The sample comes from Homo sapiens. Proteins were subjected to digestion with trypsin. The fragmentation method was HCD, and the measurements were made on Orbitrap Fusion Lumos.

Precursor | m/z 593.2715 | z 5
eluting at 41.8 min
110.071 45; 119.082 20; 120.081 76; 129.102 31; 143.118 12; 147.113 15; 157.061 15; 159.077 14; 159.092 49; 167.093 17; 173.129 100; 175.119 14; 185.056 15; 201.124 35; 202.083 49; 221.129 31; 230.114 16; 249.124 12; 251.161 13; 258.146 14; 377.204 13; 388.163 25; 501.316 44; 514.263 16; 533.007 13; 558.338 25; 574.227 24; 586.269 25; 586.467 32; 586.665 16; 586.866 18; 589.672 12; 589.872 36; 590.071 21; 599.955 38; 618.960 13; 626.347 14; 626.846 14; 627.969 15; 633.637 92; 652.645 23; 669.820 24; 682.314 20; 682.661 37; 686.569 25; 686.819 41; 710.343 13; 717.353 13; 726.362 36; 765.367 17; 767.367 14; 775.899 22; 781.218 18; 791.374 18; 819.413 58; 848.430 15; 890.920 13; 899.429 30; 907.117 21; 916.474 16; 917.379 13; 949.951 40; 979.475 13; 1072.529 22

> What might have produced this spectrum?
* SNWE[Carbamidomethyl]AGNTFTC[Carbamidomethyl]SVLHEGLHNHHTEK [fairly confident, 90%]

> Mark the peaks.
y16+++: 633.64
immonium F: 120.08
y14++: 819.41
immonium W: 159.09
b2: 202.08
immonium H: 110.07
y16++: 949.95
y15+++: 599.96
y17+++: 682.66
y12++: 726.36
precursor-NH3^5: 589.87
y1-H2O: 129.10
y15++: 899.43
b3: 388.16
y11++: 669.82
b4: 574.23
y13++: 775.90
y9: 1072.53
precursor-NH3^5 iso1: 590.07
y6: 765.37
y4: 514.26
b2-NH3: 185.06
y1: 147.11
y2-H2O: 258.15
y3: 377.20
y12-H2O++: 717.35
y15-NH3++: 890.92
b8: 917.38
precursor-H2O^5: 589.67
y4-NH3++: 249.12

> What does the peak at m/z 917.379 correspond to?
m/z 917.379 corresponds to b8, i.e. the first 8 residues (SNWEAGNT), charge 1+.